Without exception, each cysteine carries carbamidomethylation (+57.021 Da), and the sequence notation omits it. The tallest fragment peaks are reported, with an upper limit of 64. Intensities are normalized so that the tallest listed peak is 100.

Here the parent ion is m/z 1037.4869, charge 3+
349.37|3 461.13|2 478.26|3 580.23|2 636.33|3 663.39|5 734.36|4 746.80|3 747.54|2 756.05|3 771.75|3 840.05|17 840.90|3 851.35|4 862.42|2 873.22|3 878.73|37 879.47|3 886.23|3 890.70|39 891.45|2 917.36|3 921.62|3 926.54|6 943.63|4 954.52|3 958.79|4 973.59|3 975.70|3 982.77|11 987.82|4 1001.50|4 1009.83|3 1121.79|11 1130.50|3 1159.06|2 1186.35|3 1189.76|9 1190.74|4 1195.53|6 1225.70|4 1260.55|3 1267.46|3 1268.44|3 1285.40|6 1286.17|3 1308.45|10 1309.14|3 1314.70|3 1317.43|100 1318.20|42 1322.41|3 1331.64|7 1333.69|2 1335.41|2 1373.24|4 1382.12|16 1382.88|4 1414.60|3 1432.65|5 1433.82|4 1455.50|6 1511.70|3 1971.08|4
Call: SNFEPFFM(ox)MIATPAPHSPWTAAPQYQK (50%); SNFEPFFMM(ox)IATPAPHSPWTAAPQYQK (50%)
Taxon: Homo sapiens
Precursor neutral mass: 3109.439 Da
Interpreted peaks for the leading candidate:
349.37|3(unknown) 461.13|2(b4-NH3+) 478.26|3(b4+) 580.23|2(unknown) 636.33|3(unknown) 663.39|5(y5+) 734.36|4(y6+) 746.80|3(unknown) 747.54|2(unknown) 756.05|3(y13++) 771.75|3(unknown) 840.05|17(y15++) 840.90|3(unknown) 851.35|4(b7-H2O+) 862.42|2(unknown) 873.22|3(unknown) 878.73|37(y23+++) 879.47|3(unknown) 886.23|3(unknown) 890.70|39(y16++) 891.45|2(unknown) 917.36|3(unknown) 921.62|3(unknown) 926.54|6(unknown) 943.63|4(unknown) 954.52|3(unknown) 958.79|4(unknown) 973.59|3(y18-H2O++) 975.70|3(unknown) 982.77|11(y18++) 987.82|4(unknown) 1001.50|4(unknown) 1009.83|3(unknown) 1121.79|11(y20++) 1130.50|3(b9-NH3+) 1159.06|2(unknown) 1186.35|3(unknown) 1189.76|9(y10+) 1190.74|4(y10+ isotope) 1195.53|6(unknown) 1225.70|4(unknown) 1260.55|3(b10+) 1267.46|3(unknown) 1268.44|3(unknown) 1285.40|6(unknown) 1286.17|3(unknown) 1308.45|10(y23-H2O++) 1309.14|3(unknown) 1314.70|3(unknown) 1317.43|100(y23++) 1318.20|42(unknown) 1322.41|3(unknown) 1331.64|7(b11+) 1333.69|2(unknown) 1335.41|2(unknown) 1373.24|4(unknown) 1382.12|16(y24++) 1382.88|4(unknown) 1414.60|3(b12-H2O+) 1432.65|5(b12+) 1433.82|4(b12+ isotope) 1455.50|6(y25++) 1511.70|3(b13-H2O+) 1971.08|4(unknown)

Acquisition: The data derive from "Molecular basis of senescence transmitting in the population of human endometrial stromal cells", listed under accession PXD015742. The sample comes from Homo sapiens. Experimental condition: strain: endometrial stromal cells from menstrual blood; material: conditioned medium (secretome); treatment: sublethal H2O2 oxidative stress (senescent); time: 7 days after oxidative stress; medium: serum-free DMEM/F12, 16 h conditioning. The peptides come from proteins digested with trypsin. Data were collected on LTQ Orbitrap Velos. Fragment tolerance: 0.5 m/z.